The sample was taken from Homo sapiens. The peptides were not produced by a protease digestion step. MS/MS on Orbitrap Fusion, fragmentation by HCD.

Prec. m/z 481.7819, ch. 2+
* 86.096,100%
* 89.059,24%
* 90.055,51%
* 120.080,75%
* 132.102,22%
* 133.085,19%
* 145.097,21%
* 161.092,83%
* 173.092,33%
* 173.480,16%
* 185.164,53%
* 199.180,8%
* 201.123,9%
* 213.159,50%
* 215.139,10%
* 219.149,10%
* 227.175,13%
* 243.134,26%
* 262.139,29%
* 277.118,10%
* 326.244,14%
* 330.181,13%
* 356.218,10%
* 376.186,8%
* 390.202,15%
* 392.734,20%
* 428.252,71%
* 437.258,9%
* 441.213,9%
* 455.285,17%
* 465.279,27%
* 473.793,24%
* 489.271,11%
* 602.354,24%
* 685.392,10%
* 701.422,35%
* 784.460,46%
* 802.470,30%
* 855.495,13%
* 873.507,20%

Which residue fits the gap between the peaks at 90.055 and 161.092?
The spacing comes out at 71.037. That corresponds to alanine (A), residue mass 71.037.

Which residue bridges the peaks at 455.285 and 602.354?
The residue mass of phenylalanine (F) is 147.068, which matches the gap of 147.069.

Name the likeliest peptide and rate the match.
VLLEFVTAA
Posterior probability: 0.99

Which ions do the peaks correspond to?
86.096 = imm(L/I) | 90.055 = y1+ | 120.080 = imm(F) | 145.097 = internal-TA-CO | 161.092 = y2+ | 173.092 = internal-TA | 185.164 = a2+ | 199.180 = internal-LL-CO | 201.123 = internal-VT | 213.159 = b2+ | 215.139 = internal-LE-CO | 227.175 = internal-LL | 243.134 = internal-LE | 262.139 = y3+ | 277.118 = internal-EF | 326.244 = b3+ | 356.218 = internal-LLE | 376.186 = internal-EFV | 390.202 = internal-LEF | 455.285 = b4+ | 489.271 = internal-LEFV | 602.354 = b5+ | 701.422 = b6+ | 784.460 = b7-H2O+ | 802.470 = b7+ | 855.495 = b8-H2O+ | 873.507 = b8+

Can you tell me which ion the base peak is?
It is imm(L/I) at m/z 86.096: the immonium ion of leucine or isoleucine.

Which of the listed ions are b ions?
b2, b3, b4, b5, b6, b7 and b8.

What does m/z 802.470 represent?
That's b7+ at m/z 802.470, in other words the first 7 residues (VLLEFVT), charge 1+.